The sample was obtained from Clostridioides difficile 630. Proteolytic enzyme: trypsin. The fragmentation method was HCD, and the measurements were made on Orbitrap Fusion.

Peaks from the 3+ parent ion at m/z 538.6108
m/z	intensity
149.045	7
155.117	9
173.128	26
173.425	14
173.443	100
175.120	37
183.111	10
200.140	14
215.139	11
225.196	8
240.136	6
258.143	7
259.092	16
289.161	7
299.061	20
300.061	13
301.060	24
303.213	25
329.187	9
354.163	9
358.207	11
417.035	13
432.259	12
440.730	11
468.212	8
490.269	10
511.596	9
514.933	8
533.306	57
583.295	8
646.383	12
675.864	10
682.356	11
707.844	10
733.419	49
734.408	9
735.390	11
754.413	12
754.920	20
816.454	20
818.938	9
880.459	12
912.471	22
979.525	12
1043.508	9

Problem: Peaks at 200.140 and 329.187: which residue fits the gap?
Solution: The gap equals 129.047 and corresponds to glutamate (E), which has a residue mass of 129.043.

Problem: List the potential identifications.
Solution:
- AKEELYM(ox)SLTEKR (99%)

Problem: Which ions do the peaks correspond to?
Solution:
- y1, 175.120
- b2-NH3, 183.111
- b2, 200.140
- y2, 303.213
- b3, 329.187
- y6-H2O^2, 358.207
- y3, 432.259
- y7^2, 440.730
- y12^3, 514.933
- y4, 533.306
- y5, 646.383
- y11^2, 707.844
- y6, 733.419
- y7-CH4SO, 816.454
- y7, 880.459
- y8-CH4SO, 979.525
- y8, 1043.508